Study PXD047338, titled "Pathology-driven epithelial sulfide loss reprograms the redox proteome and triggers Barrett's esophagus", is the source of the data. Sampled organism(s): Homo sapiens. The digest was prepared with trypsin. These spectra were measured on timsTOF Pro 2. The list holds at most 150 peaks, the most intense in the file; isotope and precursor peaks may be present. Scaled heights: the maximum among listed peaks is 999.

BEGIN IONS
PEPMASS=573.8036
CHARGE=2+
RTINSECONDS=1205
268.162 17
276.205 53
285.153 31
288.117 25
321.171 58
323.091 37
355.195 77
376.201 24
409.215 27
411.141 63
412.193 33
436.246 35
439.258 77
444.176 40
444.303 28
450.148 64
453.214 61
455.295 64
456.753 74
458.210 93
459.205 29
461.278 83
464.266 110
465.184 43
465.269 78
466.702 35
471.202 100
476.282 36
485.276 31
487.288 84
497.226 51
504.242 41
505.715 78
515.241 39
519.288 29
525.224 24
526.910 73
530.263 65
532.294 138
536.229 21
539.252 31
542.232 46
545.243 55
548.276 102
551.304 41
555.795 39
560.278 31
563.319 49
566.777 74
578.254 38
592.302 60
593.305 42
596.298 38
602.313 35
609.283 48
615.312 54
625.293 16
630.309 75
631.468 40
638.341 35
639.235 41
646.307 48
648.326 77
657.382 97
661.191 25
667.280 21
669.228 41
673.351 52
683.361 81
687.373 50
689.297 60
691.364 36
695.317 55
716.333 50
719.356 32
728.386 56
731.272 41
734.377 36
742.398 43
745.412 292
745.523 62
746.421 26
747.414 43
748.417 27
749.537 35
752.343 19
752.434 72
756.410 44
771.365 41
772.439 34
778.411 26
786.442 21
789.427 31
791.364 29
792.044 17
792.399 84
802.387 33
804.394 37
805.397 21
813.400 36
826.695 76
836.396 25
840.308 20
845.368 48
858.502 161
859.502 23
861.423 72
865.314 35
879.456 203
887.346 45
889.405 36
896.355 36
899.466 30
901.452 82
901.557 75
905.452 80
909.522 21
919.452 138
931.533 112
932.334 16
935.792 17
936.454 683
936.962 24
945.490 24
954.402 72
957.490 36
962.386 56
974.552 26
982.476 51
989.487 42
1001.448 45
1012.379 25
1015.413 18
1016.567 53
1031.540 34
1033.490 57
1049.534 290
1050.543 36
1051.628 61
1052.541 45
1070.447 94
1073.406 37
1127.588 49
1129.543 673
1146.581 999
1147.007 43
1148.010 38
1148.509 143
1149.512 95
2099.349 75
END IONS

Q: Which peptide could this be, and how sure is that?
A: PLGSTVQSETK
Confidence in the match: very strong, 99%

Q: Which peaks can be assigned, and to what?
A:
m/z 592.302: y5
m/z 691.364: y6
m/z 792.399: y7
m/z 879.456: y8
m/z 936.454: y9
m/z 1049.534: y10
m/z 268.162: b3
m/z 355.195: b4
m/z 683.361: b7
m/z 673.351: y6-H2O
m/z 861.423: y8-H2O
m/z 919.452: y9-NH3
m/z 1031.540: y10-H2O
m/z 982.476: b10-H2O
m/z 593.305: y5 13C
m/z 1050.543: y10 13C

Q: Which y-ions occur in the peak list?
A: y5, y6, y7, y8, y9 and y10.

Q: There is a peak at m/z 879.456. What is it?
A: mz=879.456; ion=y8; description=the last 8 residues (STVQSETK), charge 1+

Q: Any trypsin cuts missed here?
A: There are none.

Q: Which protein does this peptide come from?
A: Guanylate-binding protein 4 (GBP4, Q96PP9), residues 81 to 91; the same sequence is also encoded elsewhere (other genes: 1).